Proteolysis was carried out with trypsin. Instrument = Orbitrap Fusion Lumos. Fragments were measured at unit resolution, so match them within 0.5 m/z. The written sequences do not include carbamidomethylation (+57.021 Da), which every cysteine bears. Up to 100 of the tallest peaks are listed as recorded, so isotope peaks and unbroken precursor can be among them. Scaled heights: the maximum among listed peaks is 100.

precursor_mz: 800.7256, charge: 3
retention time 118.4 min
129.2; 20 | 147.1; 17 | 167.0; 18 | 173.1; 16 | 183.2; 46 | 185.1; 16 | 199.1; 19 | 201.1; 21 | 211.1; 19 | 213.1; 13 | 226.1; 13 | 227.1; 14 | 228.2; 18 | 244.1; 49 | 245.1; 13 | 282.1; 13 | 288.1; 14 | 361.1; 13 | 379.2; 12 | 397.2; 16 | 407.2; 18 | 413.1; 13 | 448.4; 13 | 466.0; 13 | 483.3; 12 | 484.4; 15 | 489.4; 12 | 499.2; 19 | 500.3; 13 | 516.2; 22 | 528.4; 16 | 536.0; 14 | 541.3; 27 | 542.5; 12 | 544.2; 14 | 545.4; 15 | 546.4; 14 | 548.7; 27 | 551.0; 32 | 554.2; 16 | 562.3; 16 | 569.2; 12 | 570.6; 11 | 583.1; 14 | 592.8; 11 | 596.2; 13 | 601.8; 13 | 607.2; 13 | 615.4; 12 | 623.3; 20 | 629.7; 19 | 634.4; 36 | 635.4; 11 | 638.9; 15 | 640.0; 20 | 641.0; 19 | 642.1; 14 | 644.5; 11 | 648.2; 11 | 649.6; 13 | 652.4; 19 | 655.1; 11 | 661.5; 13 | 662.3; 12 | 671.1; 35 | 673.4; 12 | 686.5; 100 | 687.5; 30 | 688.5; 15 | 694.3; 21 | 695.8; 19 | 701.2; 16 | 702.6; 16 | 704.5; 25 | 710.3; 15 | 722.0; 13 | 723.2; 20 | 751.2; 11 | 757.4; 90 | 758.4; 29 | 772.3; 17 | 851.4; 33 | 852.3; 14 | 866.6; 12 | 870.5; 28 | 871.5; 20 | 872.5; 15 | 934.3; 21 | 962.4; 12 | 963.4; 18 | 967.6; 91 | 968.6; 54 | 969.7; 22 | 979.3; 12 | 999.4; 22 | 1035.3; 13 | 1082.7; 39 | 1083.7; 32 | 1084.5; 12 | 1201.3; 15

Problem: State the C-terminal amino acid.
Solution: It is arginine (R).

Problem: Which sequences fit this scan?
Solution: LNDNSNNSGSDTVDPLAGLNNLR (99%)

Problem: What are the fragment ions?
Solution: 211.1 (b2-17), 228.2 (b2), 288.1 (y2), 516.2 (y4), 544.2 (b5), 551.0 (b11-18^2), 686.5 (y6), 687.5 (y6 13C), 757.4 (y7), 758.4 (y7 13C), 772.3 (b7), 870.5 (y8), 871.5 (y8 13C), 967.6 (y9), 968.6 (y9 13C), 1082.7 (y10), 1083.7 (y10 13C)

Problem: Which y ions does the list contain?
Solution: y2, y4, y6, y7, y8, y9 and y10.

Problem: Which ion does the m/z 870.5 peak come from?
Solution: At m/z 870.5: y8, corresponding to the last 8 residues (LAGLNNLR), charge 1+.